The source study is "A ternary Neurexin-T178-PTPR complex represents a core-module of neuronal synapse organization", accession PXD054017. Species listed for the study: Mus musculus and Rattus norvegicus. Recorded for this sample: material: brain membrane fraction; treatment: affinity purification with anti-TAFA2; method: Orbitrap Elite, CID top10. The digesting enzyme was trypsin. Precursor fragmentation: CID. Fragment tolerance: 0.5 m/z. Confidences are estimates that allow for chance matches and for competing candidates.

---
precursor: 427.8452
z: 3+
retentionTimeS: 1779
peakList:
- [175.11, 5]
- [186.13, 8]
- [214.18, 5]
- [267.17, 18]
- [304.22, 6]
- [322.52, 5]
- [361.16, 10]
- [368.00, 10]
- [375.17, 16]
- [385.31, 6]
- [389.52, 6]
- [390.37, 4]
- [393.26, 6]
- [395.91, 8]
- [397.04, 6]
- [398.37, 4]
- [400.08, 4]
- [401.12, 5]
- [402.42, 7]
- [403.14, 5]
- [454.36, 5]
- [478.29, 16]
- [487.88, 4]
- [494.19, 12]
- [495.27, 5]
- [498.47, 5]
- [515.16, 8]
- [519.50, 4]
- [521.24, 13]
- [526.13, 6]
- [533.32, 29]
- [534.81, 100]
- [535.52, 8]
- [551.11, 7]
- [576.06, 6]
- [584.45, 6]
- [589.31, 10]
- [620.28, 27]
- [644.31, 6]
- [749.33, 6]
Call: FEEDVEDGGER
Reliability: 99%
Mods: none; Calculated mass: 1280.5157 Da; Precursor error: -1.5 ppm; Bond coverage: 6 of 10; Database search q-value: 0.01; Residues whose order the peaks leave open: F1-D4, D7-G8
What each peak is:
175.11 y1
267.17 y5^2
304.22 y2
361.16 y3
375.17 b6^2
494.19 y9-18^2
521.24 b4
533.32 y5
620.28 b5
644.31 y6-18
749.33 b6